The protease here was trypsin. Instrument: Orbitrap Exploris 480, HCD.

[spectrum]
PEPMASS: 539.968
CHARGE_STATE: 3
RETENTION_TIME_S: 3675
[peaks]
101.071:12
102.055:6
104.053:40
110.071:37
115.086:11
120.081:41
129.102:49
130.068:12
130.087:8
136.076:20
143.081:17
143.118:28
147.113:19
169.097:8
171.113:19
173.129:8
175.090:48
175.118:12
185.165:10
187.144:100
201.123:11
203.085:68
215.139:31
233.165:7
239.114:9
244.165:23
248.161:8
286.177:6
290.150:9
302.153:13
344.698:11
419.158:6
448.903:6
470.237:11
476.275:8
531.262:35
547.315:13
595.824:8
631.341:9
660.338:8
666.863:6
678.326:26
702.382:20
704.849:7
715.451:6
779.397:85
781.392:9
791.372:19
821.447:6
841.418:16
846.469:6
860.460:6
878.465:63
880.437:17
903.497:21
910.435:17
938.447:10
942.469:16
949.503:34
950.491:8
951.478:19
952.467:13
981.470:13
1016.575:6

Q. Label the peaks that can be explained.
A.
- y1, 147.11
- y2, 244.17
- y7, 846.47
- y8, 903.50
- y9, 1016.58
- y11^2+, 595.82
- y12^2+, 631.34
- y13^2+, 666.86
- y14^2+, 702.38
- b2, 215.14
- b3, 286.18
- y1-H2O, 129.10
- y1-NH3, 130.09
- a2, 187.14
- internal LGM, 302.15
- internal GMTE, 419.16
- E immonium, 102.06
- M immonium, 104.05

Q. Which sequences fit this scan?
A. TLAAASSLGMTEKLPK, probability 0.99

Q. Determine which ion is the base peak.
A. The ion at m/z 187.144 is a2, corresponding to the first 2 residues (TL), charge 1+, minus CO.

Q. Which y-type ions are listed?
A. y1, y2, y7, y8, y9, y11, y12, y13 and y14.

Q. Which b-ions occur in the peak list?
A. b2 and b3.